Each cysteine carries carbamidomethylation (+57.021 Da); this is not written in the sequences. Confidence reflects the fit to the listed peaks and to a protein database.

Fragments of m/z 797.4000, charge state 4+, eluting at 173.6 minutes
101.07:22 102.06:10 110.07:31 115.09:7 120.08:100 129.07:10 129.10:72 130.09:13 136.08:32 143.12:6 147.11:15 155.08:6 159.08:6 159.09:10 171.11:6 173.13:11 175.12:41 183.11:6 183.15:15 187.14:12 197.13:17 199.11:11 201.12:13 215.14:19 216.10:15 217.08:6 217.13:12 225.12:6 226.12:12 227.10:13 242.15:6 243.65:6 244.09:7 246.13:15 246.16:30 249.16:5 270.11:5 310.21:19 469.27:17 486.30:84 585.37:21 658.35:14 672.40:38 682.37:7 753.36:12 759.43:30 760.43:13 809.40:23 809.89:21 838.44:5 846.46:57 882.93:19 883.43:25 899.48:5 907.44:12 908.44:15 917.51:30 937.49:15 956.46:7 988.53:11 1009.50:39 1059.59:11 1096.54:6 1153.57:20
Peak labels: imm. Q at 101.07, imm. E at 102.06, imm. F at 120.08, internal-LG-CO at 143.12, internal-GT at 159.08, internal-LG at 171.11, y1 at 175.12, internal-TI-CO at 187.14, internal-VP at 197.13, internal-PT at 199.11, internal-TI at 215.14, internal-TN at 216.10, y4^2+ at 243.65, y4-NH3 at 469.27, y4 at 486.30, y5 at 585.37, y6 at 672.40, y7 at 759.43, b14^2+ at 809.40, y8 at 846.46, b15^2+ at 882.93, b15^2+ M+1 at 883.43, y9-H2O at 899.48, y9 at 917.51, b16^2+ at 956.46, y10 at 988.53, y11 at 1059.59
Candidates, best first:
#1 LKDDLGTITNKCEEFFSQAAASSSVPTLR isolated at M+1, probability 85%
Modified residues: only the fixed ones; Explained intensity: 54%; Cleavages seen: 12 of 28; From protein: Dystonin (DST, Q03001)

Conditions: In terms of species, the sample is from Homo sapiens. Recorded for this sample: material: fibroblast cells; treatment: interleukin 1-beta; extract: nuclear protein fraction; method: data-dependent LC-MS/MS, Q Exactive, label-free. The sample was digested using trypsin. The fragments were produced by HCD.